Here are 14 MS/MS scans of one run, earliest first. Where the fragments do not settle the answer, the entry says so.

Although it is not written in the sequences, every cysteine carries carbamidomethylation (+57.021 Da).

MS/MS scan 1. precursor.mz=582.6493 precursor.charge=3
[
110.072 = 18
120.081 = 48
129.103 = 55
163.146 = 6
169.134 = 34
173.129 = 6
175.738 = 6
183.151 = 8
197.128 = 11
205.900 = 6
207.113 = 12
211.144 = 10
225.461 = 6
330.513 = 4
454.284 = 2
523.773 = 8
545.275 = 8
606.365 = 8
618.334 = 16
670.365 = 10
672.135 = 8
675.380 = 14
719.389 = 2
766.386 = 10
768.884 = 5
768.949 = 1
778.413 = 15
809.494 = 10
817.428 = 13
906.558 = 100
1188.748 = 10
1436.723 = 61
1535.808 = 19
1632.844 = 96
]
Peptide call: LPVNSPMTKGDTKVMK
Estimated probability: 0.90
Other contenders: none in contention
Elemental formula: C75H132N20O23S2 | Monoisotopic mass: 1744.9216 Da | Mass error: +2.6 ppm | Intensity explained: 41% | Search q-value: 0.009
Matched peaks:
606.365 y5
778.413 y7
618.334 y11^2
1436.723 y13
1632.844 y15
211.144 b2
129.103 y1-18
183.151 a2

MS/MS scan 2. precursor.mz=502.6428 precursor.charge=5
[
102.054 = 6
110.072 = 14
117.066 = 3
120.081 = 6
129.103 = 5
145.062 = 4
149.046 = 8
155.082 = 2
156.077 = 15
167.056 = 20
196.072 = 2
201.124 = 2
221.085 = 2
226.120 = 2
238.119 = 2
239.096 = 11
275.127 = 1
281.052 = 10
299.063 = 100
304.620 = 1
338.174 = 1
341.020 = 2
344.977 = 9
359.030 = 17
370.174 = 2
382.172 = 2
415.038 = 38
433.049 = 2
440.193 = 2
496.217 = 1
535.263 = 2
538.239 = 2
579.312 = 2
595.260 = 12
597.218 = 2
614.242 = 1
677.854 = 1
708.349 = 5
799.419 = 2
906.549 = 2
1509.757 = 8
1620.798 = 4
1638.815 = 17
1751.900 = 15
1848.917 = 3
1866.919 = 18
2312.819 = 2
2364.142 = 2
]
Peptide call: SGPGTNEDLEQRQFNKLGSASHH
Estimated probability: 0.90
Other contenders: none in contention
Elemental formula: C104H161N35O38 | Monoisotopic mass: 2508.1742 Da | Mass error: +1.4 ppm | Intensity explained: 32% | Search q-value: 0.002
Matched peaks:
156.077 y1
538.239 y5
595.260 y6
708.349 y7
1638.815 y14
1751.900 y15
1866.919 y16
145.062 b2
275.127 y2-18
1620.798 y14-18
1848.917 y16-18
382.172 b5-18
496.217 b6-18
117.066 a2
370.174 PGTN internal
614.242 PGTNED internal
110.072 H immonium
120.081 F immonium

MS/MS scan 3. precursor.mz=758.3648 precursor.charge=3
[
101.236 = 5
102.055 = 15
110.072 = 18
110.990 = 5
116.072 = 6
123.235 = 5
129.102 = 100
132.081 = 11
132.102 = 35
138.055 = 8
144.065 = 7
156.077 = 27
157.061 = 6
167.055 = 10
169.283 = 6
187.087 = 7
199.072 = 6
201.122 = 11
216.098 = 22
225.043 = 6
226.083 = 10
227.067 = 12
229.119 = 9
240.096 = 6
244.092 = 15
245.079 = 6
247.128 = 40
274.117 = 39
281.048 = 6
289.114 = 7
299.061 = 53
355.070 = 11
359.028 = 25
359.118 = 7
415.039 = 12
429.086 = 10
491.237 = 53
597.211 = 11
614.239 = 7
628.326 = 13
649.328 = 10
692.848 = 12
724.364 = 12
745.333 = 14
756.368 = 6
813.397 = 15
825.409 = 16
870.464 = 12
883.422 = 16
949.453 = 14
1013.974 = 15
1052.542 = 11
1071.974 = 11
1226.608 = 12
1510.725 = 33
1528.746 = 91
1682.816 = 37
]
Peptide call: SWKPRSQLQDASSGPGTNEDL
Estimated probability: 0.99
Other contenders: none in contention
Elemental formula: C95H149N29O36 | Monoisotopic mass: 2272.0720 Da | Mass error: +0.2 ppm | Intensity explained: 47% | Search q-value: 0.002
Matched peaks:
132.102 y1
247.128 y2
745.333 y7
274.117 b2
870.464 b7
1226.608 b10
649.328 b11^2
692.848 b12^2
1528.746 b14
813.397 b15^2
1682.816 b16
949.453 b18^2
1013.974 b19^2
229.119 y2-18
1510.725 b14-18
756.368 b14-17^2
883.422 b17-18^2
216.098 SQ internal
244.092 QD internal
359.118 NED internal
614.239 PGTNED internal
102.055 E immonium

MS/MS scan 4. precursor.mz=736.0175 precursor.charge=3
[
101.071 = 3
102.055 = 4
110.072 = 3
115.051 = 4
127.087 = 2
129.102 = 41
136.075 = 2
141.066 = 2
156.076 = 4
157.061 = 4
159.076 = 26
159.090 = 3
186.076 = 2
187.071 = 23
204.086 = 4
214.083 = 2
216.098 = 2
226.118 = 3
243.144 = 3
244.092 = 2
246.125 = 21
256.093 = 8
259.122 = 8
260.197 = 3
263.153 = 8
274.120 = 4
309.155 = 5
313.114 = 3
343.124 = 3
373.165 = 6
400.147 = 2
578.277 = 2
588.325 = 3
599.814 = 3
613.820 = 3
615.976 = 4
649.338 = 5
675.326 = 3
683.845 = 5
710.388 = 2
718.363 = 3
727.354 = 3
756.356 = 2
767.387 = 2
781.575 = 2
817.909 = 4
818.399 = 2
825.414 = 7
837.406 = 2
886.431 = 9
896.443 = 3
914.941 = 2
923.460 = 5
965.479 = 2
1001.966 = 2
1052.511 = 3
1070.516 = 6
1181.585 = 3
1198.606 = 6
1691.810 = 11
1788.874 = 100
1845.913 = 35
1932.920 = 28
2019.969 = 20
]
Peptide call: DASSGPGTNEDLEQRQFNKL
Estimated probability: 0.90
Other contenders: none in contention
Elemental formula: C91H144N28O36 | Monoisotopic mass: 2205.0298 Da | Mass error: +0.4 ppm | Intensity explained: 60% | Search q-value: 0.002
Matched peaks:
260.197 y2
588.325 y9^2
767.387 y12^2
817.909 y13^2
1691.810 y14
1788.874 y15
1845.913 y16
923.460 y16^2
1932.920 y17
2019.969 y18
187.071 b2
837.406 y14-18^2
886.431 y15-17^2
914.941 y16-17^2
1001.966 y18-17^2
256.093 b3-18
343.124 b4-18
400.147 b5-18
159.076 a2
216.098 TN internal
243.144 NK internal
244.092 NE internal
101.071 Q immonium
102.055 E immonium

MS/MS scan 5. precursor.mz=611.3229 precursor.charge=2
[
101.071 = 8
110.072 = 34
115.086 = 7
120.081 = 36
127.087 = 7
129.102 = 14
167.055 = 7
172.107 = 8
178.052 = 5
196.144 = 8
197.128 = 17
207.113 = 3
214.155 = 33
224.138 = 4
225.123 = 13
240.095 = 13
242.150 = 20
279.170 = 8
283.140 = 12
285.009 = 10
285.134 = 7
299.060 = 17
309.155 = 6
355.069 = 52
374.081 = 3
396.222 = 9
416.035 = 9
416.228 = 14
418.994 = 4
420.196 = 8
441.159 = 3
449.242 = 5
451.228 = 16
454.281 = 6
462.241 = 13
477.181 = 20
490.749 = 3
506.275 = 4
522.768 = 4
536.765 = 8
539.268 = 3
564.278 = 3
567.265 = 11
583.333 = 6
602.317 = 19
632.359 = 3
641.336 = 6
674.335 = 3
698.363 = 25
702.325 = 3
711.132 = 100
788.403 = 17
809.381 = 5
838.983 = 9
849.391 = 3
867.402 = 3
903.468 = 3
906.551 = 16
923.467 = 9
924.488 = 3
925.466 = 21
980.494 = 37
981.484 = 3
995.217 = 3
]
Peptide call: QLGPQGPQHFI
Estimated probability: 0.98
Other contenders: none in contention
Elemental formula: C56H84N16O15 | Monoisotopic mass: 1220.6302 Da | Mass error: +0.9 ppm | Intensity explained: 47% | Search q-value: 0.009
Matched peaks:
279.170 y2
416.228 y3
641.336 y5
698.363 y6
923.467 y8
462.241 y8^2
980.494 y9
490.749 y9^2
242.150 b2
396.222 b4
809.381 y7-17
224.138 b2-18
225.123 b2-17
506.275 b5-18
564.278 b6-17
788.403 b8-18
925.466 b9-18
536.765 b10-18^2
101.071 a1
214.155 a2
602.317 precursor-18^2
283.140 GPQ internal
285.134 HF internal
420.196 GPQH internal
110.072 H immonium
120.081 F immonium

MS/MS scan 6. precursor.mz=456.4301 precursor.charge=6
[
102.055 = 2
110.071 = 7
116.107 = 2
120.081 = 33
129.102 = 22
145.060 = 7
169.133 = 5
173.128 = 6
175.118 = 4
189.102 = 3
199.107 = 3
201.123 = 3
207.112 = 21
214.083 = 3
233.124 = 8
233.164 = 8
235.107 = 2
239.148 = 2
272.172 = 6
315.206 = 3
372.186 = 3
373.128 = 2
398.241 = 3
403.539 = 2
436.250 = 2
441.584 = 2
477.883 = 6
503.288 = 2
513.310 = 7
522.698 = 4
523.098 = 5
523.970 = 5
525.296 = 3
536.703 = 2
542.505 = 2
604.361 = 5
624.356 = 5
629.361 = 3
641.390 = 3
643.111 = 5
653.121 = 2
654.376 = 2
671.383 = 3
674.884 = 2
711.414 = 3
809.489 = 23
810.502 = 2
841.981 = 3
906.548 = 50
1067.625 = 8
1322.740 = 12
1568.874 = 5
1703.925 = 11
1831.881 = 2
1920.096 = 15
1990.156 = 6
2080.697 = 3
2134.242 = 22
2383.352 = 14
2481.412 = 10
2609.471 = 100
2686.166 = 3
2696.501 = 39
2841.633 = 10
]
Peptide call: NKELDPVQKLFVDKIREYKSKR
Estimated probability: 0.90
Other contenders: none in contention
Elemental formula: C123H205N35O35 | Monoisotopic mass: 2732.5337 Da | Mass error: +1.2 ppm | Intensity explained: 20% | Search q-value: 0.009
Matched peaks:
175.118 y1
604.361 y9^2
1322.740 y10
441.584 y10^3
711.414 y11^2
1568.874 y12
2134.242 y17
1067.625 y17^2
372.186 b3
1920.096 y15-18
102.055 E immonium
120.081 F immonium

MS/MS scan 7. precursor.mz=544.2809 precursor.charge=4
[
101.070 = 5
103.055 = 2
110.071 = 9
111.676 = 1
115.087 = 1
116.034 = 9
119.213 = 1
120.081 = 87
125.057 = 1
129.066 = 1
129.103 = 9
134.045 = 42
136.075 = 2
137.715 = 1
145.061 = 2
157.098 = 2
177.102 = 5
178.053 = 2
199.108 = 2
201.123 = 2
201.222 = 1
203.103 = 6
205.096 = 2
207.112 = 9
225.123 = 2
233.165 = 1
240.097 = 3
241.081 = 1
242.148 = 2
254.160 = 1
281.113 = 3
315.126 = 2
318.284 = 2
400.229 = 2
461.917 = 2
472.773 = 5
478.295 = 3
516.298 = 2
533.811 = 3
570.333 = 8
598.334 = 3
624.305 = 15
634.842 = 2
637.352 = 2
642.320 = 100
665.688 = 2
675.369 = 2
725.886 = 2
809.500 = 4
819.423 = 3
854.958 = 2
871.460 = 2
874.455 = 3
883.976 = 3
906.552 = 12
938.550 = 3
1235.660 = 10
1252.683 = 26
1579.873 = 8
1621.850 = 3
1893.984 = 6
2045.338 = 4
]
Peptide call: QLERDPRIKMALQQEGFD
Estimated probability: 0.90
Other contenders: none in contention
Elemental formula: C93H152N28O30S | Monoisotopic mass: 2173.0950 Da | Mass error: -0.2 ppm | Intensity explained: 62% | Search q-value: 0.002
Matched peaks:
134.045 y1
281.113 y2
242.148 b2
642.320 b5
1579.873 b13
1893.984 b16
116.034 y1-18
225.123 b2-17
624.305 b5-18
101.070 a1
177.102 GF-28 internal
205.096 GF internal
254.160 PR internal
120.081 F immonium

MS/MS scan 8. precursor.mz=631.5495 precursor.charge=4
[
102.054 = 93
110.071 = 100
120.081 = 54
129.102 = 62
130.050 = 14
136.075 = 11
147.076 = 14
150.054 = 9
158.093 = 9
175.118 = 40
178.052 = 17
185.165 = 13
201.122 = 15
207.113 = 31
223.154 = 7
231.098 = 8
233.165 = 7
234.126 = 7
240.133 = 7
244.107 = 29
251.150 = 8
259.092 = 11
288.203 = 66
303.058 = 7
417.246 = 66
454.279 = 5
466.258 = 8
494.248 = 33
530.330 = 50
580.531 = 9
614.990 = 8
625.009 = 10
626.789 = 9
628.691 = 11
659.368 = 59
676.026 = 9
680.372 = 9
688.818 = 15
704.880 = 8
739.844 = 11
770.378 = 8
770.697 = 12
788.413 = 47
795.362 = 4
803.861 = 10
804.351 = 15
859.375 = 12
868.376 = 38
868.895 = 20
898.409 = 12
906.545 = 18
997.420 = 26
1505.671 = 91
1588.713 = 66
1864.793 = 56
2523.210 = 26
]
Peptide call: GWLHPEDRGQAEETEEELEIR
Estimated probability: 0.99
Other contenders: none in contention
Elemental formula: C107H163N31O40 | Monoisotopic mass: 2522.1674 Da | Mass error: +0.6 ppm | Intensity explained: 66% | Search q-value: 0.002
Matched peaks:
175.118 y1
288.203 y2
417.246 y3
530.330 y4
659.368 y5
788.413 y6
244.107 b2
494.248 b4
688.818 b12^2
1505.671 b13
803.861 b14^2
868.376 b15^2
1864.793 b16
997.420 b17^2
158.093 y1-17
1588.713 b14-18
859.375 b15-18^2
223.154 LH-28 internal
231.098 ET internal
251.150 LH internal
259.092 EE internal
102.054 E immonium
110.071 H immonium

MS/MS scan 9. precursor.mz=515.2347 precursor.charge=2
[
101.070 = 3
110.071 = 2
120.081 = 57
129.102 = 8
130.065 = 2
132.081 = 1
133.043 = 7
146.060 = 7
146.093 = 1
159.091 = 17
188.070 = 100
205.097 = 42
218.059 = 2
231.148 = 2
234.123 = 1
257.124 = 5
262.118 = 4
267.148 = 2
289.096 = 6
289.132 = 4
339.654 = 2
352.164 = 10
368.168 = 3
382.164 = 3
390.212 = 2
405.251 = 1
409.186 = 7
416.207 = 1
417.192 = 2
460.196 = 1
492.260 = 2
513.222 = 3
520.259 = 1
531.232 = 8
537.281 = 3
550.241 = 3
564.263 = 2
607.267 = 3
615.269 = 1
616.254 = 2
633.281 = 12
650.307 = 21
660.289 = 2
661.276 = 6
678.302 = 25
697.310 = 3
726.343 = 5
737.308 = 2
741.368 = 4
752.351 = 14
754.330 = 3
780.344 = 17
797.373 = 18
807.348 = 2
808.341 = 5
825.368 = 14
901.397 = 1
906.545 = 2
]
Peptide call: AGCKNFFW
Estimated probability: 0.95
Other contenders: none in contention
Elemental formula: C49H64N12O11S | Monoisotopic mass: 1028.4538 Da | Mass error: +1.0 ppm | Intensity explained: 58% | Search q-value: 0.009
Matched peaks:
205.097 y1
352.164 y2
741.368 y5
901.397 y6
289.096 b3
417.192 b4
531.232 b5
678.302 b6
339.654 b6^2
825.368 b7
513.222 b5-18
660.289 b6-18
661.276 b6-17
808.341 b7-17
101.070 a2
650.307 a6
797.373 a7
218.059 GC internal
234.123 NF-28 internal
262.118 NF internal
289.132 CK internal
390.212 KNF internal
409.186 NFF internal
460.196 GCKN internal
537.281 KNFF internal
550.241 CKNF internal
120.081 F immonium
133.043 C(cam) immonium
159.091 W immonium

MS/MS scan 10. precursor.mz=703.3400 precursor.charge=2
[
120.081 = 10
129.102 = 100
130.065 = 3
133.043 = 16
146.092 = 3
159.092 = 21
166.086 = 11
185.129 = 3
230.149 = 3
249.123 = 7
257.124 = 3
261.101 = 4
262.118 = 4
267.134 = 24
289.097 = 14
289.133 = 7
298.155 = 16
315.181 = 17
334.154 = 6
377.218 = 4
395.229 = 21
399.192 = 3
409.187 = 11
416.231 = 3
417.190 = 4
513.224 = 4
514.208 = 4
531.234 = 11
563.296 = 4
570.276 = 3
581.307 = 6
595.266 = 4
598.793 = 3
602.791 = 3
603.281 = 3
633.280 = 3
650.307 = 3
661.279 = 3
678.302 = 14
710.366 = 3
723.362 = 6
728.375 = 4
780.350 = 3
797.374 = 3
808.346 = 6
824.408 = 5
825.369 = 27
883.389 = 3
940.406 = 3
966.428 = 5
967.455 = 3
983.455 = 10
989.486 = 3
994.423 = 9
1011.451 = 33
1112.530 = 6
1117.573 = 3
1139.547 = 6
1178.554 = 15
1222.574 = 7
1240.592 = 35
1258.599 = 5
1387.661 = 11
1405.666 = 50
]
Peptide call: AGCKNFFWKTF
Estimated probability: 0.99
Other contenders: none in contention
Elemental formula: C68H92N16O15S | Monoisotopic mass: 1404.6649 Da | Mass error: +0.4 ppm | Intensity explained: 68% | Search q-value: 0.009
Matched peaks:
166.086 y1
267.134 y2
395.229 y3
581.307 y4
728.375 y5
989.486 y7
1117.573 y8
289.097 b3
417.190 b4
531.234 b5
678.302 b6
825.369 b7
1011.451 b8
1139.547 b9
570.276 b9^2
1240.592 b10
249.123 y2-18
377.218 y3-18
563.296 y4-18
710.366 y5-18
513.224 b5-18
514.208 b5-17
661.279 b6-17
808.346 b7-17
994.423 b8-17
1222.574 b10-18
261.101 a3
650.307 a6
797.374 a7
983.455 a8
1405.666 precursor
230.149 KT internal
262.118 NF internal
289.133 CK internal
315.181 WK internal
334.154 FW internal
409.187 NFF internal
416.231 WKT internal
595.266 NFFW internal
120.081 F immonium
133.043 C(cam) immonium
159.092 W immonium

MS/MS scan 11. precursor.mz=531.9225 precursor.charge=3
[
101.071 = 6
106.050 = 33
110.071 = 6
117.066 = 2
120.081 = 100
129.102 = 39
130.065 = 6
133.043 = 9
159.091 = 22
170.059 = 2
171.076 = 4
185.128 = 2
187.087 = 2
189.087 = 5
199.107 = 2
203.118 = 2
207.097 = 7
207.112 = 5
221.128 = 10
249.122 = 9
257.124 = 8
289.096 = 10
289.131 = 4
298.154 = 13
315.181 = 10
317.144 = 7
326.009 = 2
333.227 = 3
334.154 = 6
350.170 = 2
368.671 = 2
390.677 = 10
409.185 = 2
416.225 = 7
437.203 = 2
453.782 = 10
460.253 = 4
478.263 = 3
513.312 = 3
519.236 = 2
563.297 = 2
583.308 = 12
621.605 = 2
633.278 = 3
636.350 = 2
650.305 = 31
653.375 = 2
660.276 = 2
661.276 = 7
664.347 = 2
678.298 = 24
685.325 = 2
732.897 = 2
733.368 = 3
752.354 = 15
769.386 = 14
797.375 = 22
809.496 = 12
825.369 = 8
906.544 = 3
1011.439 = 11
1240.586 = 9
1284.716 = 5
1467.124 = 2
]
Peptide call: AGCKNFFWKTFTS
Estimated probability: 0.99
Other contenders: none in contention
Elemental formula: C75H104N18O19S | Monoisotopic mass: 1592.7446 Da | Mass error: +0.7 ppm | Intensity explained: 69% | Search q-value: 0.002
Matched peaks:
106.050 y1
207.097 y2
583.308 y5
769.386 y6
289.096 b3
678.298 b6
825.369 b7
1011.439 b8
1240.586 b10
189.087 y2-18
437.203 y4-18
752.354 y6-17
661.276 b6-17
685.325 b11-18^2
101.071 a2
650.305 a6
797.375 precursor^2
221.128 TF-28 internal
249.122 TF internal
289.131 CK internal
315.181 WK internal
334.154 FW internal
350.170 TFT internal
409.185 NFF internal
416.225 WKT internal
478.263 KTFT internal
563.297 FWKT internal
120.081 F immonium
133.043 C(cam) immonium
159.091 W immonium

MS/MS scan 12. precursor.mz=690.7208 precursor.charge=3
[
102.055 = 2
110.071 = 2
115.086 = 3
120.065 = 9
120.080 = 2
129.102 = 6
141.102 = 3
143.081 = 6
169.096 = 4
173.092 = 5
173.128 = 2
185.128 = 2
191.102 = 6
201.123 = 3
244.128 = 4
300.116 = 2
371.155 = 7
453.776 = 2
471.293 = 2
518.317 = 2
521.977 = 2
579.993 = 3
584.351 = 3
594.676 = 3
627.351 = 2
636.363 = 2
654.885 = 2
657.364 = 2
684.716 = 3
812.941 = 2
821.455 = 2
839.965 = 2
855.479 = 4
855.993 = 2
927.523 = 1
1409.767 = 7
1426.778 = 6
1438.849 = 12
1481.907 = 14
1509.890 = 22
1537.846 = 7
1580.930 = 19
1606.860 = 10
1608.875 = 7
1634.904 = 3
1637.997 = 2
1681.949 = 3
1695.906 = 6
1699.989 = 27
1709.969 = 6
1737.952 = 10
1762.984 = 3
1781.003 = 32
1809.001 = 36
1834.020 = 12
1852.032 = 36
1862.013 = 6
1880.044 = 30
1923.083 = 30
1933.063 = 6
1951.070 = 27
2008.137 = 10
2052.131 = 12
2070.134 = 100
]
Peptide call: APSDPRLRQFLQKSLAAAT
Estimated probability: 0.99
Other contenders: none in contention
Elemental formula: C91H152N28O27 | Monoisotopic mass: 2069.1382 Da | Mass error: +1.2 ppm | Intensity explained: 63% | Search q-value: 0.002
Matched peaks:
120.065 y1
191.102 y2
1699.989 y15
169.096 b2
371.155 b4
1409.767 b12
1537.846 b13
812.941 b14^2
1737.952 b15
1809.001 b16
1880.044 b17
1951.070 b18
102.055 y1-18
173.092 y2-18
244.128 y3-18
1681.949 y15-18
1606.860 b14-18
1862.013 b17-18
1933.063 b18-18
141.102 a2
1709.969 a15
1781.003 a16
1923.083 a18
684.716 precursor-18^3
2070.134 precursor
300.116 PSD internal
120.080 F immonium

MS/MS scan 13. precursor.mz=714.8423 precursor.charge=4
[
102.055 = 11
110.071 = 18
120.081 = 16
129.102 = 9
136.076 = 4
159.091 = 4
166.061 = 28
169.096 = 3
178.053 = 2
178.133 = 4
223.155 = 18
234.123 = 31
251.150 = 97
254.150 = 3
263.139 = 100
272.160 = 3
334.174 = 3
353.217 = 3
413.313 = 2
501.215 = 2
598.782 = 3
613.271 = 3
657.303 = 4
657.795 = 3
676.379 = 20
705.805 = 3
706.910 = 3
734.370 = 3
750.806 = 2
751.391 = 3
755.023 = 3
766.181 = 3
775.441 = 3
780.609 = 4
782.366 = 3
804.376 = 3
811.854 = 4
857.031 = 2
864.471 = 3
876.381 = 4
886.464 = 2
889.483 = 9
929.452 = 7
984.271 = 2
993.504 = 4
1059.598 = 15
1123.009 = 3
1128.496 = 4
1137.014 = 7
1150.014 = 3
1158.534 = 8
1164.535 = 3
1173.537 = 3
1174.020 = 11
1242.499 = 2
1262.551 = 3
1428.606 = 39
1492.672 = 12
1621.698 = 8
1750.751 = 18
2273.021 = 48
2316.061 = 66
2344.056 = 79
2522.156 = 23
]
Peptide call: LHPEDRGQAEETEEELEIRFNAPF
Estimated probability: 0.90
Other contenders: none in contention
Elemental formula: C124H186N34O44 | Monoisotopic mass: 2855.3362 Da | Mass error: +1.4 ppm | Intensity explained: 39% | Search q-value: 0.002
Matched peaks:
263.139 y2
334.174 y3
751.391 y6
864.471 y7
993.504 y8
251.150 b2
1262.551 b11
1492.672 b13
1621.698 b14
1750.751 b15
734.370 y6-17
1123.009 b19-17^2
223.155 a2
501.215 EEEL internal
102.055 E immonium
110.071 H immonium
120.081 F immonium

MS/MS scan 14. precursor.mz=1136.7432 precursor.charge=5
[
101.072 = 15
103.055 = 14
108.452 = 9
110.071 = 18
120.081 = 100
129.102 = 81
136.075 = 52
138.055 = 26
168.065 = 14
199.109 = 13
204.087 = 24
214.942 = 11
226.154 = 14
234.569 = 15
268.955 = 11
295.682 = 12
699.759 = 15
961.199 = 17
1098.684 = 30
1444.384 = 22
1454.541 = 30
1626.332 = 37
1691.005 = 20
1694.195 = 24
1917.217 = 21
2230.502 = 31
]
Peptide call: unknown

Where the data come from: Sample organism: Mus musculus. Note that the peptides were measured with no protease digestion. Mass spectrometer used: Q Exactive.